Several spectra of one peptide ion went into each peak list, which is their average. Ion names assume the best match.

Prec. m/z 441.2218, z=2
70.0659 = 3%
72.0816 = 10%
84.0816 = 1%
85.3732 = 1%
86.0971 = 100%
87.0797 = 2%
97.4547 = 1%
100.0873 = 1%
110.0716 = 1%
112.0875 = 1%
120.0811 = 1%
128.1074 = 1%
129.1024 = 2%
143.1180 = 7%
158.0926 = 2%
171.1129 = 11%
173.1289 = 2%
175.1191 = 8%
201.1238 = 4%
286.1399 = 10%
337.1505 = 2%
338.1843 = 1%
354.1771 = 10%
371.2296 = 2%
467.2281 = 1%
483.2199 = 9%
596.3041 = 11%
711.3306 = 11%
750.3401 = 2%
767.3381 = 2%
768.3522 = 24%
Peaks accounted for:
y1 +R: 175.1191
y2 +Y(ox): 354.1771
y3 +E: 483.2199
y4 +I: 596.3041
y5 +D: 711.3306
y6 +G: 768.3522
b2 +LG: 171.1129
b3 +D: 286.1399
y1-NH3: 158.0926
y2-NH3: 337.1505
y6-H2O: 750.3401
a2: 143.1180
immonium L/I: 86.0971
immonium R-NH3: 112.0875
Peptide call: LGDIEY(ox)R (confidence 99%)
PTMs: oxidation on Y6
Chemical formula: C38H60N10O14
Backbone bonds with an ion: 6 of 6
Species: Escherichia coli

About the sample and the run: Taxonomy: Escherichia coli. For these spectra the fragmentation method was HCD.